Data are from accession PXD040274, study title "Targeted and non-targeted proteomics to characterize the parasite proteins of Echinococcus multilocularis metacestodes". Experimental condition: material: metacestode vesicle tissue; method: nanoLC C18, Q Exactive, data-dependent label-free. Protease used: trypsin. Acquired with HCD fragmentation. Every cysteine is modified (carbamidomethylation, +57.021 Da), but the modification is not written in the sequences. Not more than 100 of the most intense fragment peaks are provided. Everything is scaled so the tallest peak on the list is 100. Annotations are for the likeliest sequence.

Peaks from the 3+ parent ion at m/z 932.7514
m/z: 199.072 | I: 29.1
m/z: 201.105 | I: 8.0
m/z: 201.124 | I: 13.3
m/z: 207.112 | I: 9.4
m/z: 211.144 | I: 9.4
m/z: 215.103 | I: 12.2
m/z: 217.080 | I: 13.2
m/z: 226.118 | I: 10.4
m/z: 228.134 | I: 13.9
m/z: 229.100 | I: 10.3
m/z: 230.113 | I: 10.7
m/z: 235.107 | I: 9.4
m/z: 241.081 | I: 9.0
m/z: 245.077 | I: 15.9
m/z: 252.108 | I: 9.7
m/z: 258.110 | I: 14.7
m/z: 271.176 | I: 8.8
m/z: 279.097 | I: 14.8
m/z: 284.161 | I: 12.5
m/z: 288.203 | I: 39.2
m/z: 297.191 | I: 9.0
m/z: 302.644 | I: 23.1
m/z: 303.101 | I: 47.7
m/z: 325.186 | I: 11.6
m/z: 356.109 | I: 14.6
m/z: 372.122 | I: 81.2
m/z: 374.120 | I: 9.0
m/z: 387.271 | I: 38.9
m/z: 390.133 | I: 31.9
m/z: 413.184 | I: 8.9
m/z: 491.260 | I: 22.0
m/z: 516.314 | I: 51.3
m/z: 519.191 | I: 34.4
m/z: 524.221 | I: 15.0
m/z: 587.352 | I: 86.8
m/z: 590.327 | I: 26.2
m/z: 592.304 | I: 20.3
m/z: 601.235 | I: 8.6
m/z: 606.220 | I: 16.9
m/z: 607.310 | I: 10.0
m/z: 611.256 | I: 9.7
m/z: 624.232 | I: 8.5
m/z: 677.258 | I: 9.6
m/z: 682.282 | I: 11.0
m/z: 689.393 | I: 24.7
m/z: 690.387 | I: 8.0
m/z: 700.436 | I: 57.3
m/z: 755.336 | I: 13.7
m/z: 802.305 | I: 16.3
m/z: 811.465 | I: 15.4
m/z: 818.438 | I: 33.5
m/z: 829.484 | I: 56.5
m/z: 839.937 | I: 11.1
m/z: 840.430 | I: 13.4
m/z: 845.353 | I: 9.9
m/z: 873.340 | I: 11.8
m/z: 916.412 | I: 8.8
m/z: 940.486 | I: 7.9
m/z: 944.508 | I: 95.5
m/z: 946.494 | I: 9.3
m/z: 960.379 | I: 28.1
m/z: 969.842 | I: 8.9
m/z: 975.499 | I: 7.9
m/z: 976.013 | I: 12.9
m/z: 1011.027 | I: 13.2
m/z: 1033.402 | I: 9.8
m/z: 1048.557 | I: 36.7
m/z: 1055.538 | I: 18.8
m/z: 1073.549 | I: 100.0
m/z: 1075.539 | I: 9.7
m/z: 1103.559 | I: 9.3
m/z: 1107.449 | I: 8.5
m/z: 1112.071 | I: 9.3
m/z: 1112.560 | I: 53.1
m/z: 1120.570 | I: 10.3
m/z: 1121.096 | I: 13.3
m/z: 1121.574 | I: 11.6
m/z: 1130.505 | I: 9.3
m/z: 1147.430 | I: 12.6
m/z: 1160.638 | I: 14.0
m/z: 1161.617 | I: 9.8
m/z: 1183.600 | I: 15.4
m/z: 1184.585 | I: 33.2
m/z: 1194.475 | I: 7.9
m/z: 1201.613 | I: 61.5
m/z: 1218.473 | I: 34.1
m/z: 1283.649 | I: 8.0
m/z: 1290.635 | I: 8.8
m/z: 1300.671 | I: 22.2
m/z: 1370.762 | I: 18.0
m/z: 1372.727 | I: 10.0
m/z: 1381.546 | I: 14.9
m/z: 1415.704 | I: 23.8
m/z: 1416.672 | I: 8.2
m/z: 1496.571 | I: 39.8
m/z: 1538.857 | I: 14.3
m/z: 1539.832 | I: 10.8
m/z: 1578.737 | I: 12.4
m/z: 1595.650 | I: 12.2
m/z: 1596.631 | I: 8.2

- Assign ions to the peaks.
  288.203 -> y2+, 387.271 -> y3+, 516.314 -> y4+, 587.352 -> y5+, 700.436 -> y6+, 829.484 -> y7+, 944.508 -> y8+, 1073.549 -> y9+, 1201.613 -> y10+, 1300.671 -> y11+, 1415.704 -> y12+, 303.101 -> b2+, 390.133 -> b3+, 624.232 -> b5+, 1033.402 -> b9+, 1218.473 -> b11+, 1381.546 -> b12+, 1496.571 -> b13+, 1595.650 -> b14+, 271.176 -> y2-NH3+, 811.465 -> y7-H2O+, 1055.538 -> y9-H2O+, 1183.600 -> y10-H2O+, 1184.585 -> y10-NH3+, 592.304 -> y10-H2O++, 1283.649 -> y11-NH3+, 372.122 -> b3-H2O+, 519.191 -> b4-H2O+, 606.220 -> b5-H2O+, 677.258 -> b6-H2O+, 601.235 -> b11-NH3++, 199.072 -> int(ES-H2O), 207.112 -> int(SF-CO), 215.103 -> int(DV), 217.080 -> int(ES), 228.134 -> int(VQ), 230.113 -> int(QE-CO), 235.107 -> int(SF), 245.077 -> int(ED), 252.108 -> int(NH), 258.110 -> int(QE), 279.097 -> int(YD), 356.109 -> int(EDE-H2O), 374.120 -> int(EDE)

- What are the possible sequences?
  [Acetyl]-MESFSASNHNAYDVQEDELAEVLR (confident)

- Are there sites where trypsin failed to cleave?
  Missed cleavages: none.

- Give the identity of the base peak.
  m/z 1073.549, ion y9+, the last 9 residues (EDELAEVLR), charge 1+.

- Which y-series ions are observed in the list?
  y2, y3, y4, y5, y6, y7, y8, y9, y10, y11 and y12.

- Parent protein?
  Ester hydrolase C11orf54 (EmuJ_000699900, A0A068Y3Y1), residues 1 to 24.